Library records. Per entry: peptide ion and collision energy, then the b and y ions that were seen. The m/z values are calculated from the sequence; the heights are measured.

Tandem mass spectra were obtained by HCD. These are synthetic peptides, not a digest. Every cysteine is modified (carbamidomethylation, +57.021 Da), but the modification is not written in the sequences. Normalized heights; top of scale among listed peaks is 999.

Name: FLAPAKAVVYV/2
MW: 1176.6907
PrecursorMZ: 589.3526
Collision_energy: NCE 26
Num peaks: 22
118.09 165 y1
261.16 999 b2
281.15 702 y2
332.20 324 b3
350.21 10 b7^2
380.22 32 y3
399.75 39 b8^2
423.76 272 y8^2
449.28 36 b9^2
459.28 124 y9^2
500.29 15 b5
530.81 40 b10^2
628.38 26 b6
678.42 27 y6
699.42 51 b7
749.46 37 y7
798.49 230 b8
846.51 790 y8
897.56 677 b9
917.55 574 y9
1030.63 18 y10
1060.62 155 b10

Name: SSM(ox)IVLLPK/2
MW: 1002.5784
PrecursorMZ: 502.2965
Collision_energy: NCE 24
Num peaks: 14
147.11 244 y1
175.07 337 b2
244.17 999 y2
322.11 333 b3
357.25 337 y3
415.26 841 y7^2
435.19 209 b4
458.78 342 y8^2
534.26 211 b5
569.40 642 y5
647.34 346 b6
682.49 739 y6
760.43 259 b7
829.52 421 y7

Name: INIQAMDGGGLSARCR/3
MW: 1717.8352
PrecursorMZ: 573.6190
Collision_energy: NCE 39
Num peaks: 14
175.12 565 y1
228.13 563 b2
335.15 60 y2
341.22 103 b3
467.24 999 y9^2
524.75 111 y10^2
590.27 204 y11^2
625.79 420 y12^2
671.35 117 b6
689.82 285 y13^2
746.36 184 y14^2
803.38 157 y15^2
933.47 58 y9
1048.50 50 y10

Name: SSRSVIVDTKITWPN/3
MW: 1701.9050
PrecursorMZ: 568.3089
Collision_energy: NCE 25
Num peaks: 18
133.06 109 y1
230.11 999 y2
315.68 29 b6^2
331.17 16 b3
365.22 21 b7^2
416.19 105 y3
422.73 33 b8^2
517.27 146 b5
593.84 42 b11^2
630.36 507 b6
644.37 149 b12^2
729.43 422 b7
737.41 236 b13^2
844.45 184 b8
859.47 36 y7
945.50 63 b9
974.49 60 y8
1073.56 21 y9

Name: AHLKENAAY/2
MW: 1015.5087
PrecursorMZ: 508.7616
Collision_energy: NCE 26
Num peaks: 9
182.08 442 y1
209.10 673 b2
322.19 278 b3
382.71 365 b7^2
418.22 999 b8^2
473.24 177 y8^2
764.40 227 b7
808.42 574 y7
835.44 400 b8

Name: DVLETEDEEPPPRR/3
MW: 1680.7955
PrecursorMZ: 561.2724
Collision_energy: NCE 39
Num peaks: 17
175.12 383 y1
215.10 389 b2
263.17 204 y4^2
311.69 999 y5^2
328.19 24 b3
376.21 31 y6^2
428.27 110 y3
440.74 316 y7^2
498.25 148 y8^2
525.33 134 y4
562.77 78 y9^2
613.29 256 y10^2
622.38 459 y5
677.82 159 y11^2
734.36 274 y12^2
880.46 16 y7
995.49 18 y8

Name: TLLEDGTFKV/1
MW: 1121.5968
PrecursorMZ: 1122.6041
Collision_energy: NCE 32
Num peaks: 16
215.14 593 b2
246.18 457 y2
328.22 295 b3
393.25 277 y3
457.27 239 b4
494.30 149 y4
551.32 999 y5
572.29 195 b5
629.31 125 b6
666.35 612 y6
730.36 277 b7
795.39 342 y7
877.43 153 b8
908.47 416 y8
1005.53 155 b9
1021.56 100 y9

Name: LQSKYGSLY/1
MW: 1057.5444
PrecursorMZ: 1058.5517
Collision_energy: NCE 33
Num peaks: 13
182.08 28 y1
242.15 999 b2
295.17 55 y2
329.18 455 b3
382.20 15 y3
457.28 229 b4
620.34 928 b5
677.36 291 b6
730.38 359 y6
764.39 302 b7
817.41 527 y7
877.48 254 b8
945.47 48 y8

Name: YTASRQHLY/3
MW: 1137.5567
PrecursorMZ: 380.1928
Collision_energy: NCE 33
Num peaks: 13
182.08 999 y1
265.12 93 b2
295.17 501 y2
402.21 145 y6^2
432.22 119 y3
437.73 353 y7^2
488.25 346 y8^2
579.29 130 b5
707.35 119 b6
716.38 65 y5
803.42 536 y6
844.41 84 b7
874.45 200 y7

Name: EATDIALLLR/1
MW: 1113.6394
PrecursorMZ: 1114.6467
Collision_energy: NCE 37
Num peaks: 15
175.12 600 y1
201.09 121 b2
288.20 131 y2
302.13 44 b3
401.29 103 y3
417.16 380 b4
514.37 73 y4
530.25 233 b5
585.41 98 y5
601.28 397 b6
698.49 999 y6
714.37 149 b7
813.52 85 y7
827.45 26 b8
985.60 102 y9

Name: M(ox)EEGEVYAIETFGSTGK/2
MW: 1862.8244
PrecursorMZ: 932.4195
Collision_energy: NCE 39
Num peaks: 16
147.11 204 y1
204.13 519 y2
277.09 999 b2
305.18 664 y3
392.21 482 y4
406.13 719 b3
449.24 947 y5
463.15 206 b4
592.19 215 b5
596.30 757 y6
697.35 577 y7
826.39 360 y8
939.48 220 y9
1010.52 221 y10
1173.58 240 y11
1272.65 89 y12

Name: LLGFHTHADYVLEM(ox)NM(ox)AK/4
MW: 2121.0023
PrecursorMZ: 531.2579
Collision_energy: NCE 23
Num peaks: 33
147.11 44 y1
218.15 66 y2
227.18 129 b2
240.12 6 y4^2
313.64 96 y5^2
365.19 31 y3
378.16 91 y6^2
385.86 27 b10^3
418.88 7 b11^3
434.70 161 y7^2
439.24 21 b8^2
456.58 8 b12^3
479.23 231 y4
484.23 10 y8^2
496.75 172 b9^2
499.59 28 b13^3
548.60 23 b14^3
568.32 6 b5
578.28 999 b10^2
586.62 10 b15^3
626.26 411 y5
627.82 955 b11^2
632.62 109 y16^3
635.63 24 b16^3
684.36 244 b12^2
748.88 117 b13^2
755.31 472 y6
822.40 19 b14^2
868.39 200 y7
879.42 19 b15^2
992.49 23 b9
1155.56 42 b10
1254.63 28 b11